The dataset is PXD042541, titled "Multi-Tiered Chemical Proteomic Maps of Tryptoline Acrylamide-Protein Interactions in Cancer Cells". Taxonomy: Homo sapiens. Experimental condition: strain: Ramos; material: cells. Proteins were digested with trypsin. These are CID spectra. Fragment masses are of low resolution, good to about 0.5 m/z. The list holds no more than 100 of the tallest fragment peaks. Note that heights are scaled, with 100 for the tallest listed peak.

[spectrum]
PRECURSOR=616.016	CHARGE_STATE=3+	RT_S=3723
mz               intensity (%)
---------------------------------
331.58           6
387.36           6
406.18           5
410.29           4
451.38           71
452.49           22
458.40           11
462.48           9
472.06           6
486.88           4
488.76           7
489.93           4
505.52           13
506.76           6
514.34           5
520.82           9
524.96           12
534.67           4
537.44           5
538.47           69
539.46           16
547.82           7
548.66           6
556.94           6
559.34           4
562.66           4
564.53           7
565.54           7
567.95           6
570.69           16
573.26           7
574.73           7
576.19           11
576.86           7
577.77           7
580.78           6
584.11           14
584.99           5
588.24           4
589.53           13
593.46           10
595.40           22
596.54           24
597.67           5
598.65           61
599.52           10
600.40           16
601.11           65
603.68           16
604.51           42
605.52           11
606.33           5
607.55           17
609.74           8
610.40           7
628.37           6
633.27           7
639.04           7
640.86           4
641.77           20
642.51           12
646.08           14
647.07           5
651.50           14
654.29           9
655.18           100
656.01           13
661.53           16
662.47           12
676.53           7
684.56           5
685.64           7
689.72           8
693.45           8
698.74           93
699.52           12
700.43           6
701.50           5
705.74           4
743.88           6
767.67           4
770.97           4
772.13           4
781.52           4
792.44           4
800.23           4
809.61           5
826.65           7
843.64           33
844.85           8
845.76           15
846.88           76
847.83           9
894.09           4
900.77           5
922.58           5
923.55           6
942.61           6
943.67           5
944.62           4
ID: [TMTpro]-GTLSQMSGELSK[TMTpro]
Confidence: probable, 90%
Chemical formula: C66[13C]14H138N16[15N]4O26S
Monoisotopic mass: 1845.0163 Da
Cleavages seen: 5 of 11
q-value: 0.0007
Protein: Histone-lysine N-methyltransferase SETDB1 (SETDB1, Q15047)
Protein's organism: Homo sapiens
Neutral mass: 1845.026 Da
Order not shown by the fragments: G1-M6, G8-E9
Assigned peaks:
451.38: y1+
538.47: y2+
651.50: y3+
922.58: b6+
505.52: b7++
598.65: b9++
655.18: b10++
698.74: b11++
524.96: b8-H2O++
589.53: b9-H2O++
646.08: b10-H2O++
452.49: y1+ iso1
539.46: y2+ iso1